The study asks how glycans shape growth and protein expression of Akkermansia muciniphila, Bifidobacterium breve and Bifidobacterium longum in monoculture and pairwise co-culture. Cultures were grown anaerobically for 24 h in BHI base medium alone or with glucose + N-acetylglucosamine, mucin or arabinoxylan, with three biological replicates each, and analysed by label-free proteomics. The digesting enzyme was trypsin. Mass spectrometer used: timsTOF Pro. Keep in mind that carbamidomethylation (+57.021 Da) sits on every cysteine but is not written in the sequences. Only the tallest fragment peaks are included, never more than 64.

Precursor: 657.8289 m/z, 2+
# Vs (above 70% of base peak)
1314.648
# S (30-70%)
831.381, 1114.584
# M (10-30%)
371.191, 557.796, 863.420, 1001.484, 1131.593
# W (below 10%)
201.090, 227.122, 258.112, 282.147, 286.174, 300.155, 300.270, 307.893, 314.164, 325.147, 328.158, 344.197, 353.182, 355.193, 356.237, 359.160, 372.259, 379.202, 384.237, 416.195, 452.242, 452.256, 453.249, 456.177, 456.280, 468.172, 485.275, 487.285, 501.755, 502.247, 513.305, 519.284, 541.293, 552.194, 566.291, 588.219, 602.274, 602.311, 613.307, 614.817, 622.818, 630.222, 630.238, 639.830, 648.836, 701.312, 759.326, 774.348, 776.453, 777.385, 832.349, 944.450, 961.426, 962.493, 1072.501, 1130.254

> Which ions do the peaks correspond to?
mz,ion
372.259,y3
487.285,y4
602.311,y5
774.348,y7
831.381,y8
416.195,y8(2+)
944.450,y9
1001.484,y10
1114.584,y11
557.796,y11(2+)
201.090,b2
371.191,b4
541.293,b6
613.307,y12-H2O(2+)
353.182,b4-H2O
286.174,a3
648.836,precursor-H2O(2+)
1314.648,precursor
300.155,internal-ELG

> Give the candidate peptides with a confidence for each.
AELGLGGDDDKPK, secure, 99%

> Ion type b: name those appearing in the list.
b2, b4 and b6.

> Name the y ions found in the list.
y3, y4, y5, y7, y8, y9, y10 and y11.